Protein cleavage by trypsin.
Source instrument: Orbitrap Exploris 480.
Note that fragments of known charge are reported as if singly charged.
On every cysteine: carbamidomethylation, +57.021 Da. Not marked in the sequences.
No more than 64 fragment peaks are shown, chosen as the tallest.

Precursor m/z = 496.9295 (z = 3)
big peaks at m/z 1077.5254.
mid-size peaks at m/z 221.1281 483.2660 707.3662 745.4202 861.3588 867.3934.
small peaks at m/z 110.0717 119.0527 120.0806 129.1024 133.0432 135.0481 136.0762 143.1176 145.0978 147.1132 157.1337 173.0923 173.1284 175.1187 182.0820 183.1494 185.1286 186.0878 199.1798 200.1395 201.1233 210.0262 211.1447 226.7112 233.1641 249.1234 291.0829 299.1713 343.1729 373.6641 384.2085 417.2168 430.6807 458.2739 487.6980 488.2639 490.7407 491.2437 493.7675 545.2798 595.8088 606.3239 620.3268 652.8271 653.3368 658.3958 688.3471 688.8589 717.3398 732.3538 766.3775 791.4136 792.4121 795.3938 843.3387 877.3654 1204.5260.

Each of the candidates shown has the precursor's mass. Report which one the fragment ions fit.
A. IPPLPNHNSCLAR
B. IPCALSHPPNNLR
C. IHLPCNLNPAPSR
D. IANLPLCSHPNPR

Best fit: D
b and y ions matched to peaks: 3 for A, 3 for B, 2 for C and 11 for D.

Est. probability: 99%
Matched peaks:
110.0717	imm(H)
133.0432	imm(C(cam))
157.1337	a(2)
175.1187	y(1)
183.1494	internal-LP-CO
185.1286	b(2)
186.0878	internal-AN
211.1447	internal-LP
299.1713	b(3)
483.2660	y(4)
490.7407	y(8)²⁺
491.2437	y(8)²⁺+i
595.8088	y(10)²⁺
620.3268	y(5)
652.8271	y(11)²⁺
688.3471	y(12)²⁺
867.3934	y(7)
1077.5254	y(9)